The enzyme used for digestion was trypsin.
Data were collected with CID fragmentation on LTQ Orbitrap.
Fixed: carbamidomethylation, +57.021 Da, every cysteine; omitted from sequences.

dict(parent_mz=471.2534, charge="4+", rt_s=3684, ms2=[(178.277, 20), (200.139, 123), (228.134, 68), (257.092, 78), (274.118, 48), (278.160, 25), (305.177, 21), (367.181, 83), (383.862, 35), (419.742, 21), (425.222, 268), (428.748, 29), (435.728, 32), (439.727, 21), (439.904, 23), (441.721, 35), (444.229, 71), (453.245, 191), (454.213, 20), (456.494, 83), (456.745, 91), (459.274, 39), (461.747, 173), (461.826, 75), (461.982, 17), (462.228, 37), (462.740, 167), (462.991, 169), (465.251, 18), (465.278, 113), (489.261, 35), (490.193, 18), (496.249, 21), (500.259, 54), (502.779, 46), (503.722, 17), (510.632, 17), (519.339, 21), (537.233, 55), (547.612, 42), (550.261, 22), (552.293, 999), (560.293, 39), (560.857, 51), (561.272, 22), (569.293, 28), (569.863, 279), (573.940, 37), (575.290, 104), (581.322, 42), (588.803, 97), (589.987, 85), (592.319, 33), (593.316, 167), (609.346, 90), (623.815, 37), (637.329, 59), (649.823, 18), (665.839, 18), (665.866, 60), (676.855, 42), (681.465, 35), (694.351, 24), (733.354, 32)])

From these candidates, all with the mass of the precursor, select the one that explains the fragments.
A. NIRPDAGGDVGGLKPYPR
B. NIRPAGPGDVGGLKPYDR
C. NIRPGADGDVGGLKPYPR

B; NIRPAGPGDVGGLKPYDR.

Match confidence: near certain, 99%
Matched peaks: 552.29 (y16+++), 425.22 (y12+++), 453.25 (y8++), 200.14 (a2), 588.80 (y11++), 609.35 (b6), 589.99 (y17+++), 444.23 (y13+++), 228.13 (b2), 637.33 (y12++), 500.26 (y15+++), 502.78 (y9++), 560.29 (y10++), 489.26 (b10++), 592.32 (b6-NH3), 550.26 (y4), 439.73 (b9++), 305.18 (b6++), 665.84 (y13++)